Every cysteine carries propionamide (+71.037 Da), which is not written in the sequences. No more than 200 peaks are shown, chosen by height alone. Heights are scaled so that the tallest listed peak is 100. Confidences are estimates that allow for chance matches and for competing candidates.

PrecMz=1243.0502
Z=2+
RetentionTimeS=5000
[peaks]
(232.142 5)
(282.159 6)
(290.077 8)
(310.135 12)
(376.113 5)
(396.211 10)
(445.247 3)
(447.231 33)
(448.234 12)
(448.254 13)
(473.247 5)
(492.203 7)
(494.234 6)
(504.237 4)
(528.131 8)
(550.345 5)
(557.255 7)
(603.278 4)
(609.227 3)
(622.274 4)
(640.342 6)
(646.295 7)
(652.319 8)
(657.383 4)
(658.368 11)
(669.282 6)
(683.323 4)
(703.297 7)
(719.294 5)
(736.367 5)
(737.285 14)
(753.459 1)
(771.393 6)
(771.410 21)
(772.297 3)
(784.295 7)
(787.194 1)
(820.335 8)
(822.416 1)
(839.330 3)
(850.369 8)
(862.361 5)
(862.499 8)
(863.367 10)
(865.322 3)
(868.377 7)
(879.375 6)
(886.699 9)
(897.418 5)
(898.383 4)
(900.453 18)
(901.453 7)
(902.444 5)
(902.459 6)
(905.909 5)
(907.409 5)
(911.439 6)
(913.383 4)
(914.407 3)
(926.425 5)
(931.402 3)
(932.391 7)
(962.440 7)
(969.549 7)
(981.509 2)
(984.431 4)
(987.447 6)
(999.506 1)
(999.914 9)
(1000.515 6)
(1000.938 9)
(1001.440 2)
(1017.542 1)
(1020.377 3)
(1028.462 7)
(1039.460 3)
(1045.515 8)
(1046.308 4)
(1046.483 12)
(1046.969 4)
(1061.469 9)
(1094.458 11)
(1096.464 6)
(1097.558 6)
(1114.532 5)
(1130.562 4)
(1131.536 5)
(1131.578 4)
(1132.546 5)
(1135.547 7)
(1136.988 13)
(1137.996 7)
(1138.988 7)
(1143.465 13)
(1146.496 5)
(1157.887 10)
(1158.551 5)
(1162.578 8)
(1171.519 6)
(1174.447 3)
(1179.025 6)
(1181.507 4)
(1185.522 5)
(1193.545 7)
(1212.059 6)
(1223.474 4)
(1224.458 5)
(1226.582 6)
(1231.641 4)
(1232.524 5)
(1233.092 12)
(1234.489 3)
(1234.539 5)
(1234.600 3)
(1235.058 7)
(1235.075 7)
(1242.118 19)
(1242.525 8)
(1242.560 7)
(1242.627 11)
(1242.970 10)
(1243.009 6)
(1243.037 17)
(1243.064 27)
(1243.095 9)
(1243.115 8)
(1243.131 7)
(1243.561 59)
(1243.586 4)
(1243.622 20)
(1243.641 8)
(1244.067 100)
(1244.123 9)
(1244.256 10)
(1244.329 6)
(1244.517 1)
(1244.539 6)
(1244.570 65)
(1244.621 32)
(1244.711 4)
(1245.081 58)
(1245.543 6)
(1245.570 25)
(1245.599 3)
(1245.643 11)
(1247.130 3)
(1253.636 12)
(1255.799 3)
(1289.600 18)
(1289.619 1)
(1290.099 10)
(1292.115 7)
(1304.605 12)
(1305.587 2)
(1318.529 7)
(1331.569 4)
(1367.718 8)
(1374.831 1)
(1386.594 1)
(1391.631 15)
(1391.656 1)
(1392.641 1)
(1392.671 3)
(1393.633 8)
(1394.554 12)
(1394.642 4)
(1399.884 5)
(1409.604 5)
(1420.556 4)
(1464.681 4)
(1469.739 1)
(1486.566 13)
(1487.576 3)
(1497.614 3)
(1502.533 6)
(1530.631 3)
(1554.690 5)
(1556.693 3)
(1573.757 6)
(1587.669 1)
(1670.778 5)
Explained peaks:
y2	232.142
y4	447.231
y7	771.410
y8	900.453
y9	999.506
y10	1130.562
y11	1304.605
y12	1391.631
y13	1554.690
y19++	1136.988
y20++	1193.545
b4	473.247
b6	703.297
b8	931.402
b9	1094.458
b10	1181.507
b12	1486.566
y6-NH3	640.342
y9-H2O	981.509
b8-H2O	913.383
a4	445.247
prec-NH3++	1234.539
prec++	1243.064
y4 isotope	448.234
y8 isotope	901.453
y8 2nd isotope	902.459
y12 isotope	1392.641
b12 isotope	1487.576
Sequences that fit:
1) VLMEDDDLYSCMVENPISQGR, confident
Modifications: only the fixed ones
Precursor mass error: -4.5 ppm
Matched intensity: 17%
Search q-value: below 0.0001
Species: Homo sapiens
Order not shown by the fragments: M3-E4, D7-L8, N15-I17, S18-Q19, G20-R21

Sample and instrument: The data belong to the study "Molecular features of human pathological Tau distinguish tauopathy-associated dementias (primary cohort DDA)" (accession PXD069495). The sample analysed here came from Homo sapiens. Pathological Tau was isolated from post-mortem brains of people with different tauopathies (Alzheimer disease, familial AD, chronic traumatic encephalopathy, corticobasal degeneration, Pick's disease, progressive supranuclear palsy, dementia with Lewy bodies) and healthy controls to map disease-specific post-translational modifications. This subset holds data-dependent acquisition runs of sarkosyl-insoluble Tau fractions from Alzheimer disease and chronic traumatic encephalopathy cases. Sample conditions: material: cerebral cortex; clinical group: Alzheimer disease; extract: sarkosyl-insoluble fraction. Digestion protease: trypsin. Instrument for these spectra: timsTOF Pro.